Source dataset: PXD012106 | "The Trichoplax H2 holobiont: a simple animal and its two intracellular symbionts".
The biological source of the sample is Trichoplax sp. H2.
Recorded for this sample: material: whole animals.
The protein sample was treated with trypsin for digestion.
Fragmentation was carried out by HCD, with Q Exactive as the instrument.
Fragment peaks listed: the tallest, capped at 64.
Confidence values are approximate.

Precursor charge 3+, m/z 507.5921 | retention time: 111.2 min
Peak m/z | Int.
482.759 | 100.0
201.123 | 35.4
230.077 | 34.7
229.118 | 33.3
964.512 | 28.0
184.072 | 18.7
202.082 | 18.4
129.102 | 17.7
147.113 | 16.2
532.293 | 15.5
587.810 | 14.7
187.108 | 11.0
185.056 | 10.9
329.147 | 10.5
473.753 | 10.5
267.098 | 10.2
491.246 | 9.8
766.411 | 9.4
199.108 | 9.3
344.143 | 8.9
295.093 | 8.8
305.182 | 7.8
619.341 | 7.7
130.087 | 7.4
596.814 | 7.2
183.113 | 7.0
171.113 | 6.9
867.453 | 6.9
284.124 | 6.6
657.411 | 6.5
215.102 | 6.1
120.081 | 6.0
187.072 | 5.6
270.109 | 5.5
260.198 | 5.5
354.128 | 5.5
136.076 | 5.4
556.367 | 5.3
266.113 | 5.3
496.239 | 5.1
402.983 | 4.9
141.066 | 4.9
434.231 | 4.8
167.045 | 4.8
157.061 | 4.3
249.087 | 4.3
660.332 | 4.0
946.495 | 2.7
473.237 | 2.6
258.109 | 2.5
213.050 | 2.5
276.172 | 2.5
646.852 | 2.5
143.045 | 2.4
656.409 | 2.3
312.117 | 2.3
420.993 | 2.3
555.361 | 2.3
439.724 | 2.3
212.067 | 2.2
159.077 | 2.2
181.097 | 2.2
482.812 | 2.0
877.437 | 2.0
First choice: NDVEVPTFKGEGTK (prob. 99%)
Modified residues: none
Elemental formula: C66H105N17O24
Mass error: +1.7 ppm
Intensity explained: 76%
Bond coverage: 10 of 13
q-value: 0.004
From protein: SCP2 domain-containing protein (TRIADDRAFT_59382, B3S4X5)
Position in protein: 6-19
Order not shown by the fragments: N1-D2, G10-E11, G12-T13
Identified fragments: 482.759 is y9++, 201.123 is VE-CO internal, 230.077 is b2, 229.118 is VE internal, 964.512 is y9, 202.082 is a2, 129.102 is y1-H2O, 147.113 is y1, 532.293 is y10++, 587.810 is y11-H2O++, 187.108 is DV-CO internal, 329.147 is b3, 473.753 is y9-H2O++, 491.246 is y5, 766.411 is y7, 199.108 is PT internal, 344.143 is DVE internal, 305.182 is y3, 619.341 is y6, 130.087 is y1-NH3, 596.814 is y11++, 171.113 is PT-CO internal, 867.453 is y8, 215.102 is DV internal, 120.081 is F immonium, 187.072 is GE internal, 141.066 is GT-H2O internal, 660.332 is PTFKGE internal, 946.495 is y9-H2O, 473.237 is y5-H2O, 213.050 is b2-NH3, 276.172 is FK internal, 312.117 is b3-NH3, 212.067 is b2-H2O, 159.077 is GT internal, 181.097 is PT-H2O internal